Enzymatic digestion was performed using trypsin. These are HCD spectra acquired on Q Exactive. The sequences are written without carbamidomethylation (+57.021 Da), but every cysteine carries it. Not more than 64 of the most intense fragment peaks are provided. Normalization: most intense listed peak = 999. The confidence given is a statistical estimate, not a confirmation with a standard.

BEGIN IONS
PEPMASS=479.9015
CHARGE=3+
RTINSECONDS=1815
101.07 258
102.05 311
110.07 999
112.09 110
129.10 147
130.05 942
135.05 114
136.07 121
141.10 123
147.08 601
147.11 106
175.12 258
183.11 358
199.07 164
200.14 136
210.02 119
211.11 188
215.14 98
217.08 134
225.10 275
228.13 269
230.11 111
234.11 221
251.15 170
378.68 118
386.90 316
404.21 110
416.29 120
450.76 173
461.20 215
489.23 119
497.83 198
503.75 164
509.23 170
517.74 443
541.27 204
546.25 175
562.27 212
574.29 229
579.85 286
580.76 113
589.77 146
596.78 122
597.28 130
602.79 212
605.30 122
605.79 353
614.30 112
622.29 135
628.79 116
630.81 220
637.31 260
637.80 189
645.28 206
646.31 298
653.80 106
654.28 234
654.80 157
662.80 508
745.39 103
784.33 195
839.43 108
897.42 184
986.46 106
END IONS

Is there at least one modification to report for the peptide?
The answer is yes: oxidation on M5.

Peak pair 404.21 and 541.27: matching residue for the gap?
Gap: 137.06 | Match: histidine (H) | Residue mass: 137.06

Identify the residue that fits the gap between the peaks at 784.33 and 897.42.
Taking the difference yields 113.09, in agreement with leucine or isoleucine (L/I), residue mass 113.08.

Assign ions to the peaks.
147.08 (y1 +Q), 234.11 (y2 +S), 404.21 (y4 +LG), 541.27 (y5 +H), 839.43 (y8 +NAL), 986.46 (y9 +M[+15.9949]), 562.27 (y10(2+) +H), 605.79 (y11(2+) +S), 662.80 (y12(2+) +N), 228.13 (b2 +LN), 784.33 (b7), 897.42 (b8 +L), 517.74 (b9(2+) +H), 574.29 (b10(2+) +L), 602.79 (b11(2+) +G), 646.31 (b12(2+) +S), 130.05 (y1-17), 217.08 (y2-17), 596.78 (y11-18(2+)), 597.28 (y11-17(2+)), 630.81 (y12-64(2+)), 653.80 (y12-18(2+)), 211.11 (b2-17), 509.23 (b9-17(2+)), 637.31 (b12-18(2+)), 637.80 (b12-17(2+)), 200.14 (a2), 225.10 (int SH), 251.15 (int LH), 101.07 (immonium Q), 110.07 (immonium H)

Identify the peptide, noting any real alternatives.
LNSHM[+15.9949]NALHLGSQ (prob. 0.98)